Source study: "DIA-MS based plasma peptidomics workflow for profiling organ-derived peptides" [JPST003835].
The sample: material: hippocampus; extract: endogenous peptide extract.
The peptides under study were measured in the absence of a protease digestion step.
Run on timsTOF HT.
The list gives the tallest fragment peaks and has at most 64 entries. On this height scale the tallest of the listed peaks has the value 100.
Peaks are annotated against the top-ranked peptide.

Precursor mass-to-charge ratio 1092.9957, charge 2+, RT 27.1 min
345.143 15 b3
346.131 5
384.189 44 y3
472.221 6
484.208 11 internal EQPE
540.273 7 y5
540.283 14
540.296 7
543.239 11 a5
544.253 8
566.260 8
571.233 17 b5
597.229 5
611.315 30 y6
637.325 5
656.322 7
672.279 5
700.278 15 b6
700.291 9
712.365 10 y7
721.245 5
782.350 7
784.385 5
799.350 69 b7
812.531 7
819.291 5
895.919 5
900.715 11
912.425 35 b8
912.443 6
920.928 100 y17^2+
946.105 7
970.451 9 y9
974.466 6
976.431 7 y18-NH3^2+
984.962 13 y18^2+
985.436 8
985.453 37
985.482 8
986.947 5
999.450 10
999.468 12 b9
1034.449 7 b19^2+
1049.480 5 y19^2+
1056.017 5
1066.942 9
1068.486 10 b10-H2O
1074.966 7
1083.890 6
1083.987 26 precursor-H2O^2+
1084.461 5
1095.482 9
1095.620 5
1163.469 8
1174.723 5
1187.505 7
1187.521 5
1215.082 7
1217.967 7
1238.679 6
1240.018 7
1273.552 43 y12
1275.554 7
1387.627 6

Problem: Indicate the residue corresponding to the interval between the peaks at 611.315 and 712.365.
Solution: For a gap of 101.050, the match is threonine (T), with residue mass 101.048.

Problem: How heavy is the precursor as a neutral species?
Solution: 2183.977 Da, obtained as 2 × (m/z − 1.00728).

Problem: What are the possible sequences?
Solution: SEQPEEVLSSEEETAGVEHV (confidence 99%)

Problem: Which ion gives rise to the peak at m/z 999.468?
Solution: m/z: 999.468 | Ion: b9 | Description: the first 9 residues (SEQPEEVLS), charge 1+

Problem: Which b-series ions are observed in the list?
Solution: b3, b5, b6, b7, b8, b9 and b19.

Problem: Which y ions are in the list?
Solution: y3, y5, y6, y7, y9, y12, y17, y18 and y19.

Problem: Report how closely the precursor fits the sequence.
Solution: The m/z calculates to 1092.9926, so the error is +2.9 ppm.